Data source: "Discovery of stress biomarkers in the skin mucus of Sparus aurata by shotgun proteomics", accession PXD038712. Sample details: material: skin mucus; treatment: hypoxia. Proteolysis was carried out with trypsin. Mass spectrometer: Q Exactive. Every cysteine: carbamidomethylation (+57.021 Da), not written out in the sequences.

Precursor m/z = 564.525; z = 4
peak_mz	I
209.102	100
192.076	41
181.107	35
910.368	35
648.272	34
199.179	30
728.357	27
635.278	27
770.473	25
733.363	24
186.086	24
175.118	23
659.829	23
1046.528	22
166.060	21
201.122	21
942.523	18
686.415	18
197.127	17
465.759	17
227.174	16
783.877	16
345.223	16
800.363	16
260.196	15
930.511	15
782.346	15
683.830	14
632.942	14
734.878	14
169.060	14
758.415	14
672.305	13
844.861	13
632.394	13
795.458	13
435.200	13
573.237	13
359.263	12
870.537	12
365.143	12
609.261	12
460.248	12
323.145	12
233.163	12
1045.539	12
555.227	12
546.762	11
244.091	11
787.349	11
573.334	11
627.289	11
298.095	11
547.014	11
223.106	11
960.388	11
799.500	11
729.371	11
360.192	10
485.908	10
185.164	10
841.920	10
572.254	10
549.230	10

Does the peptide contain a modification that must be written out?
Modifications to report: none.

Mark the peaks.
| m/z | ion |
|---|---|
| 181.11 | a2 |
| 209.10 | b2 |
| 260.20 | y2 |
| 323.15 | b3 |
| 359.26 | y3 |
| 365.14 | internal NSY |
| 465.76 | y7(2+) |
| 485.91 | y11(3+) |
| 546.76 | y17(4+) |
| 547.01 | y17(4+) iso1 |
| 549.23 | b9(2+) |
| 555.23 | b5-H2O |
| 572.25 | internal DWNR |
| 573.24 | b5 |
| 632.94 | b15(3+) |
| 659.83 | y10(2+) |
| 672.31 | b6 |
| 728.36 | y11(2+) |
| 783.88 | y12-NH3(2+) |
| 800.36 | b7 |
| 841.92 | y13(2+) |
| 930.51 | y7 |
| 1045.54 | y8 |

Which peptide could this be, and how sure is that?
1. AHNSYVQHCIDWNRDVLK	99%